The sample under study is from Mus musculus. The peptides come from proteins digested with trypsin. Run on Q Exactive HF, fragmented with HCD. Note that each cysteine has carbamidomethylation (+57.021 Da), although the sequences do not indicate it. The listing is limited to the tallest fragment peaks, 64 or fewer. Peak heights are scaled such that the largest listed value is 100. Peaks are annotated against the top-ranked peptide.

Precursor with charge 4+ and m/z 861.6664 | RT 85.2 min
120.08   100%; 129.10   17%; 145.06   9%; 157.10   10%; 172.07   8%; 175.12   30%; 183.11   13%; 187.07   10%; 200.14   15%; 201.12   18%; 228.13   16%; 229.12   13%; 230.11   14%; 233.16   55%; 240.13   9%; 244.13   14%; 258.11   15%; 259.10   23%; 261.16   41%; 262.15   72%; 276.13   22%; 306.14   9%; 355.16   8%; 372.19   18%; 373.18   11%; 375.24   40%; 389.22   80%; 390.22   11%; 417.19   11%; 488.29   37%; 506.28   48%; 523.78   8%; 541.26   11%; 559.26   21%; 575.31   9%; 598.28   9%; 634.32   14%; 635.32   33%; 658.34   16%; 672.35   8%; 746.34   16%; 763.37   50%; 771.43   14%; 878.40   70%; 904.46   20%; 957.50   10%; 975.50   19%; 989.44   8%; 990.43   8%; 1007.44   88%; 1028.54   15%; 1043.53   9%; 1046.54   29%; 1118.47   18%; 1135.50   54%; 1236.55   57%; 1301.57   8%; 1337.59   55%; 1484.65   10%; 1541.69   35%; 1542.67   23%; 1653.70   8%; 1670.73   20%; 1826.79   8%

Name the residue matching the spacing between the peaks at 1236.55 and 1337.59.
The difference is 101.04, which corresponds to threonine (T), residue mass 101.05.

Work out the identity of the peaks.
175.12,y1
262.15,y2
375.24,y3
506.28,y4
635.32,y5
763.37,y6
878.40,y7
1007.44,y8
1135.50,y9
1236.55,y10
1337.59,y11
1484.65,y12
1541.69,y13
1670.73,y14
1826.79,y16
261.16,b2
389.22,b3
488.29,b4
575.31,b5
904.46,b8
975.50,b9
1046.54,b10
746.34,y6-NH3
989.44,y8-H2O
990.43,y8-NH3
1118.47,y9-NH3
559.26,y9-H2O²⁺
1653.70,y14-NH3
372.19,b3-NH3
658.34,b6-H2O
771.43,b7-H2O
957.50,b9-H2O
1028.54,b10-H2O
233.16,a2
129.10,internal GV-CO
145.06,internal SG
157.10,internal GV
172.07,internal GN
183.11,internal LS-H2O
187.07,internal DA
200.14,internal QV-CO
201.12,internal LS
228.13,internal QV
229.12,internal LD
230.11,internal TQ
244.13,internal SGV
258.11,internal QE
259.10,internal SGN
276.13,internal FQ
306.14,internal GFT
120.08,F immonium

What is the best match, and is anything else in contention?
#1 LFQVSTLDAALSGNLSGVEGFTTQEDQEMLSR, firm

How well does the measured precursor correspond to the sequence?
The m/z should be 861.6713 in theory, so the error is -5.7 ppm.

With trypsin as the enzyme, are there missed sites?
None present.

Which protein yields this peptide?
DNA replication licensing factor MCM5 (Mcm5, P49718), residues 643 to 674.